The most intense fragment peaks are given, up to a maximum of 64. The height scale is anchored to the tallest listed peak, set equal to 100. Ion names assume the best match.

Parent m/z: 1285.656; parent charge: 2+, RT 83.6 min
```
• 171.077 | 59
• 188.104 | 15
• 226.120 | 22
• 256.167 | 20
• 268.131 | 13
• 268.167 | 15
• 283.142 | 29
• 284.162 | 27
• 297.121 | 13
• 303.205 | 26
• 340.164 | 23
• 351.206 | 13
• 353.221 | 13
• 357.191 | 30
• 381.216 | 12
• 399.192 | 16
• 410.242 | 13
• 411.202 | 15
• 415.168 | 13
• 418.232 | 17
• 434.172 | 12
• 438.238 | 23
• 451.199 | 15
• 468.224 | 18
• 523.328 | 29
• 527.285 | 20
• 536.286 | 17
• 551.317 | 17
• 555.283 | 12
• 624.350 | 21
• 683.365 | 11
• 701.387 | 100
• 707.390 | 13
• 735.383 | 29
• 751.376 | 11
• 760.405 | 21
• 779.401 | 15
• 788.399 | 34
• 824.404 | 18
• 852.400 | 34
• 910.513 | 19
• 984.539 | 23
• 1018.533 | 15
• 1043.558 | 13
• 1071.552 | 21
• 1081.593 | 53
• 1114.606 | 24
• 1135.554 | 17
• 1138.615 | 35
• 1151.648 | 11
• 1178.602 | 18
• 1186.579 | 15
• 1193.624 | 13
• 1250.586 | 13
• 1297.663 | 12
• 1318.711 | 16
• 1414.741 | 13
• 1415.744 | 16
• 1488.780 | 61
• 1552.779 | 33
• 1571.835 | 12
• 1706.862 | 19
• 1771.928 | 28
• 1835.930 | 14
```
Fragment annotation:
303.205  y3
418.232  y4
701.387  y7
984.539  y10
1081.593  y11
1138.615  y12
1552.779  y16
1835.930  y19
283.142  b3
340.164  b4
468.224  b5
735.383  b8
1018.533  b11
1318.711  y14-CH4SO
1488.780  y16-CH4SO
1771.928  y19-CH4SO
451.199  b5-NH3
707.390  a8
268.131  internal P(ox)GP
268.167  internal PGL
284.162  internal GLP(ox)
381.216  internal PGLP(ox)
399.192  internal P(ox)GID
411.202  internal PQGQ
415.168  internal P(ox)GPM(ox)
438.238  internal PGLP(ox)G
555.283  internal P(ox)GIDGV
Candidate sequences:
* GPQGQPGLP(ox)GLP(ox)GPM(ox)GPP(ox)GLP(ox)GIDGVK (prob. 0.20)
* GPQGQPGLP(ox)GLP(ox)GP(ox)MGPP(ox)GLP(ox)GIDGVK (prob. 0.15)
The fragments leave the site open.
Observed mass: 2569.297 Da

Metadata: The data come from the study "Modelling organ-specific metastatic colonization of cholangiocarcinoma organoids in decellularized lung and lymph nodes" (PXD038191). Species of origin: Homo sapiens. Sample conditions: material: decellularized lung tissue. Cleaved with trypsin. The spectra come from Orbitrap Fusion Lumos, and fragmentation was by HCD.